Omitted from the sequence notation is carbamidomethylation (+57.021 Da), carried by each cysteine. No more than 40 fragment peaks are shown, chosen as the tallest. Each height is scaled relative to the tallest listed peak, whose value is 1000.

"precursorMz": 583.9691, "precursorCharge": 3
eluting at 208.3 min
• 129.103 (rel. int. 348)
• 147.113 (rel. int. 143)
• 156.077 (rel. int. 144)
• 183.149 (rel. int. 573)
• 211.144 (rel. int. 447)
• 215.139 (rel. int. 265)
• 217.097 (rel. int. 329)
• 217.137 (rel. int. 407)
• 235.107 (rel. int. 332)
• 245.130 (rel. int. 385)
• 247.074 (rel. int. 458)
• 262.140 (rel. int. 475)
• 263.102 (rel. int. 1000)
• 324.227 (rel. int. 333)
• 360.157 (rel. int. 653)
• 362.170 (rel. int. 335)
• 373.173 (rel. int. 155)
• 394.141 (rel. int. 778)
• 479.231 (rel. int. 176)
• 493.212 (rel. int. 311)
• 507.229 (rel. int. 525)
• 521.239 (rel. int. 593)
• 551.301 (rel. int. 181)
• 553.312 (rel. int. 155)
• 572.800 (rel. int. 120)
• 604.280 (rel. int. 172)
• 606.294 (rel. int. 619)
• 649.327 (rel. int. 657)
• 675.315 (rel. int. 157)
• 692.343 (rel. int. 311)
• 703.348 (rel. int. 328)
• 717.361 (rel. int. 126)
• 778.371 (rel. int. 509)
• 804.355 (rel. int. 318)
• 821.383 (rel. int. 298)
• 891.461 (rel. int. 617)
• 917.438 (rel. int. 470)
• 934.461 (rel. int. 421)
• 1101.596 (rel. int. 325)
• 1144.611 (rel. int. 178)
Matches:
* FDMIVPILEK[+43.0058]MQDK - 99%
PTMs: carbamylation on K10; Theoretical neutral mass: 1748.8841 Da; Precursor mass error: +0.8 ppm; Bond coverage: 11 of 13; Residues whose order the peaks leave open: F1-D2, M11-Q12
Annotation:
- b2, 263.10
- b3, 394.14
- DMI internal, 360.16
- b5, 606.29
- y4, 521.24
- PI-28 internal, 183.15
- b4, 507.23
- y2, 262.14
- y7-17, 917.44
- DM internal, 247.07
- PI internal, 211.14
- y7, 934.46
- MI-28 internal, 217.14
- MI internal, 245.13
- y1-18, 129.10
- PIL internal, 324.23
- a2, 235.11
- b6, 703.35
- y6-17, 804.36
- y5, 692.34
- y6, 821.38
- y9, 1144.61
- a4, 479.23
- y5-17, 675.32
- y3-17, 373.17
- y1, 147.11
- y9^2+, 572.80

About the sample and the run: Taxonomy: Homo sapiens. The sample: strain: LoVo. Digestion of the proteins employed trypsin. The data were collected using HCD fragmentation.